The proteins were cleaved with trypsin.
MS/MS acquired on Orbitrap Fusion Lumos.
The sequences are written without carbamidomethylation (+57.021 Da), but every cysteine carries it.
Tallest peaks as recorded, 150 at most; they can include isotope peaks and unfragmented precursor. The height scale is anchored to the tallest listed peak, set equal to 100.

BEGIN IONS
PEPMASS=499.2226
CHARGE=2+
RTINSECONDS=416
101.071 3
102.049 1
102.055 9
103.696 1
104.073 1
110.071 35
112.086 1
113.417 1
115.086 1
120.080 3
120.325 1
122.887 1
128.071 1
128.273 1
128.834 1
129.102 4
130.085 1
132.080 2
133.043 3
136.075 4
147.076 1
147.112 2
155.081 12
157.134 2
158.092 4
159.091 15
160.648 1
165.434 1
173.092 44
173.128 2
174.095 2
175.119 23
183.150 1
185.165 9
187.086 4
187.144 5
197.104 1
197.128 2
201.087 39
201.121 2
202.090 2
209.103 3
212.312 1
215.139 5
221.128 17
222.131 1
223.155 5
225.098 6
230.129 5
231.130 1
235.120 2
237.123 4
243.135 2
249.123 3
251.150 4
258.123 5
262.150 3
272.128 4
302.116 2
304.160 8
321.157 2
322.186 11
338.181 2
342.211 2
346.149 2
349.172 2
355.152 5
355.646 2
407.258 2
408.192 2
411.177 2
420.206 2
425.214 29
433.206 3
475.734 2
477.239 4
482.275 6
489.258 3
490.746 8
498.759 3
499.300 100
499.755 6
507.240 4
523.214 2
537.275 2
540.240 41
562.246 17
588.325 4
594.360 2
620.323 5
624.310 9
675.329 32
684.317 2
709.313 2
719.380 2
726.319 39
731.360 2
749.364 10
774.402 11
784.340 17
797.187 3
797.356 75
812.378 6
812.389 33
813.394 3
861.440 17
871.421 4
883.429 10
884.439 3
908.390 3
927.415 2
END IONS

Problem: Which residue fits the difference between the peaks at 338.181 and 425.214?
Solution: The step is 87.033; serine (S) has residue mass 87.032 and matches it.

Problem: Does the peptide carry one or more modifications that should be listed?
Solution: None.

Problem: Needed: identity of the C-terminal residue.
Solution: Residue: arginine (R).

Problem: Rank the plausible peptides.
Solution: AEAWDSYR (firm)

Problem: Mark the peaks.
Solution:
* 175.119 = y1 +R
* 338.181 = y2 +Y
* 425.214 = y3 +S
* 540.240 = y4 +D
* 726.319 = y5 +W
* 797.356 = y6 +A
* 201.087 = b2 +AE
* 158.092 = y1-NH3
* 321.157 = y2-NH3
* 523.214 = y4-NH3
* 355.152 = y5-NH3(2+)
* 908.390 = y7-H2O
* 173.092 = a2
* 230.129 = int(AW-CO)
* 258.123 = int(AW)
* 302.116 = int(WD)
* 102.055 = imm E
* 112.086 = imm R-NH3
* 136.075 = imm Y
* 159.091 = imm W
* 174.095 = a2+i
* 202.090 = b2+i
* 231.130 = int(AW-CO)+i

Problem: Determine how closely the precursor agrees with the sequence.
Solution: The calculated m/z equals 499.2223; accordingly, the error equals +0.5 ppm.

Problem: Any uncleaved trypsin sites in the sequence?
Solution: It has none.

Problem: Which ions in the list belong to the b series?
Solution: b2.